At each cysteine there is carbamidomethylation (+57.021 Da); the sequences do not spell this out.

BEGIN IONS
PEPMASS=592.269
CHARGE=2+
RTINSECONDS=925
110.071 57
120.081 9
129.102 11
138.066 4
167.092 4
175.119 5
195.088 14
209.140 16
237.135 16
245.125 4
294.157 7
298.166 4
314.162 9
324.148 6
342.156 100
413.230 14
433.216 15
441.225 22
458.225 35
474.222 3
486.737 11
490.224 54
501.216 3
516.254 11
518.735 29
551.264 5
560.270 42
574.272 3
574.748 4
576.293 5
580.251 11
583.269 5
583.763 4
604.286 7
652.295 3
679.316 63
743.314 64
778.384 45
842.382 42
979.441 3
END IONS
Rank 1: FGHVYM(+15.99)GNSR (confidence 0.99)
Chemical formula: C51H74N16O15S
Matched intensity: 94%
Protein: Cartilage intermediate layer protein 1 (CILP, O75339)
Protein positions: 507-516
Species: Homo sapiens
Order taken from the database: G7-S9
Labelled peaks: 110.071: imm(H), 120.081: imm(F), 167.092: int GH-CO, 175.119: y1, 195.088: int GH, 209.140: int HV-CO, 237.135: int HV, 245.125: y2-NH3, 294.157: int GHV, 314.162: a3, 324.148: b3-H2O, 342.156: b3, 413.230: a4, 433.216: y4, 441.225: b4, 458.225: y8-CH4SO++, 486.737: y9-CH4SO++, 490.224: y8++, 516.254: y5-CH4SO, 518.735: y9++, 560.270: p-CH4SO++, 576.293: a5, 580.251: y5, 583.269: p-H2O++, 604.286: b5, 679.316: y6-CH4SO, 743.314: y6, 778.384: y7-CH4SO, 842.382: y7, 979.441: y8

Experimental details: The biological source of the sample is Homo sapiens. The peptides result from digestion with trypsin. Ions fragmented via HCD.